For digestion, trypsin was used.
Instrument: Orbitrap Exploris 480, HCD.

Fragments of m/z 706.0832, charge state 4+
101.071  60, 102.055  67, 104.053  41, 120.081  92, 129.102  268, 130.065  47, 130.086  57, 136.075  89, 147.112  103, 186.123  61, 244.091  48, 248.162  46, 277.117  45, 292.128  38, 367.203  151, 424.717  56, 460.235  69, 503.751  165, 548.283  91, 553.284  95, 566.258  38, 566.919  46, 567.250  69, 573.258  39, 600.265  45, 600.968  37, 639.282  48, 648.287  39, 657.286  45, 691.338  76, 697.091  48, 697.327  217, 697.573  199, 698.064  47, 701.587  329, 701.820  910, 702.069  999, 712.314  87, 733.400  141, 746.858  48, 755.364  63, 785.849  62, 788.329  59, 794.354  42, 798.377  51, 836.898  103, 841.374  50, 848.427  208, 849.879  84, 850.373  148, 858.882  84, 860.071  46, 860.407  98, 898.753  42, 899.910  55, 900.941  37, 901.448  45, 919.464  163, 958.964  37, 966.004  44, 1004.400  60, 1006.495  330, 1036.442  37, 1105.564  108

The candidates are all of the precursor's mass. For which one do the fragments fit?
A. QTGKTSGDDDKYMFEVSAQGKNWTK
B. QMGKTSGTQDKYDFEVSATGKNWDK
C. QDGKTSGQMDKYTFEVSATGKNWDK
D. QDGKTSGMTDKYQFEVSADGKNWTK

D, namely QDGKTSGMTDKYQFEVSADGKNWTK.

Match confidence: firm
What each peak is:
a1 101.071
imm E 102.055
imm M 104.053
imm F 120.081
y1-H2O 129.102
y1-NH3 130.086
imm Y 136.075
y1 147.112
int. GK 186.123
b2 244.091
y2 248.162
int. FE 277.117
int. YQ 292.128
y6(2+) 367.203
y7(2+) 424.717
y8(2+) 460.235
y9(2+) 503.751
y4 548.283
y10(2+) 553.284
b11-H2O(2+) 566.258
b6-NH3 600.265
y15(3+) 600.968
b12-NH3(2+) 648.287
b7-NH3 657.286
y12(2+) 691.338
parent-H2O(4+) 701.587
parent-NH3(4+) 701.820
parent-NH3(4+)+i 702.069
b13-NH3(2+) 712.314
y6 733.400
y13-NH3(2+) 746.858
y13(2+) 755.364
b14-NH3(2+) 785.849
b8-NH3 788.329
b14(2+) 794.354
y21(3+) 798.377
y14(2+) 836.898
y7 848.427
b15-H2O(2+) 849.879
b15-NH3(2+) 850.373
b15(2+) 858.882
y23(3+) 860.071
y23(3+)+i 860.407
b16-NH3(2+) 899.910
y15(2+) 900.941
y8-H2O 901.448
y8 919.464
b10-NH3 1004.400
y9 1006.495
b19-NH3(2+) 1036.442
y10 1105.564